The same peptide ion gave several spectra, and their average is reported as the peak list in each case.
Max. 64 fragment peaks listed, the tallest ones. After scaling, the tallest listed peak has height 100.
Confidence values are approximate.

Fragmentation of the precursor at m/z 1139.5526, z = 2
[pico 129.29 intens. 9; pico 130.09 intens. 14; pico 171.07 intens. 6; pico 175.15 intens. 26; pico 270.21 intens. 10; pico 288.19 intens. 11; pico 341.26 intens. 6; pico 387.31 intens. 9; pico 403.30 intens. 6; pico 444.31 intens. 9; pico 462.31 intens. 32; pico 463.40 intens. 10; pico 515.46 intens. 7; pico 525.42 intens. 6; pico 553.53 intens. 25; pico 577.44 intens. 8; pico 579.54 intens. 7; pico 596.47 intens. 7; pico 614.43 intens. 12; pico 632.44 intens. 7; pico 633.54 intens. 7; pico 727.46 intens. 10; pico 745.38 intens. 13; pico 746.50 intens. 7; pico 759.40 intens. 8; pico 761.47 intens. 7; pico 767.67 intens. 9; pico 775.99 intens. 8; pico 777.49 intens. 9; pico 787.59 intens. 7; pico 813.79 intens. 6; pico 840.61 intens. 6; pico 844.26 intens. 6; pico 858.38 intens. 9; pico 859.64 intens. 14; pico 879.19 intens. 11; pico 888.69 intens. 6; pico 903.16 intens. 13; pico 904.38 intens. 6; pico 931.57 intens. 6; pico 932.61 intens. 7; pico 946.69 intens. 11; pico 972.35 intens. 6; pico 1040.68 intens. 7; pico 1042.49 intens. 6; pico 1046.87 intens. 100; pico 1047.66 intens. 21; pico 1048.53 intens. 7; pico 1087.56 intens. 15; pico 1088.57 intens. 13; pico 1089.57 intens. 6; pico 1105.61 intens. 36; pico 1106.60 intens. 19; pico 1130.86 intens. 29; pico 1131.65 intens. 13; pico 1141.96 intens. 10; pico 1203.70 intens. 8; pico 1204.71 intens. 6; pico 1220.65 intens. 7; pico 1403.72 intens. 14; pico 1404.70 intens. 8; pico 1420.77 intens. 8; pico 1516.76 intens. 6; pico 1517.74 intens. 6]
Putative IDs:
#1 ADTVSSALLSIDAQEAEDMRR, probability 99%
Mods: none; Formula: C92H156N28O37S; Calculated mass: 2277.0907 Da; Backbone bonds with an ion: 14 of 20; Order not shown by the fragments: A1-D2, S10-I11, A13-E15, A16-E17, M19-R20
Identified fragments: 1046.87 y19^2; 1105.61 y9; 462.31 y3; 1130.86 parent-18^2; 175.15 y1; 1106.60 y9 13C; 1087.56 y9-18; 1403.72 y12-17; 859.64 y15^2; 903.16 y16^2; 1088.57 y9-18 13C; 745.38 b8; 614.43 b7-18; 946.69 y17^2; 288.19 b3; 270.21 b3-18; 727.46 b8-18; 463.40 y3 13C; 858.38 b9; 777.49 y6; 767.67 y13^2; 387.31 b4; 444.31 y3-18; 759.40 y6-18; 1404.70 y12-17 13C; 1420.77 y12; 577.44 y4; 632.44 b7; 746.50 b8 13C; 1040.68 b11-18; 1220.65 y10; 1517.74 y13-17 13C; 840.61 b9-18; 1516.76 y13-17

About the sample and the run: The specimen is from Zea mays. Ion dissociation was performed by HCD. Expect fragment mass errors of up to 0.5 m/z.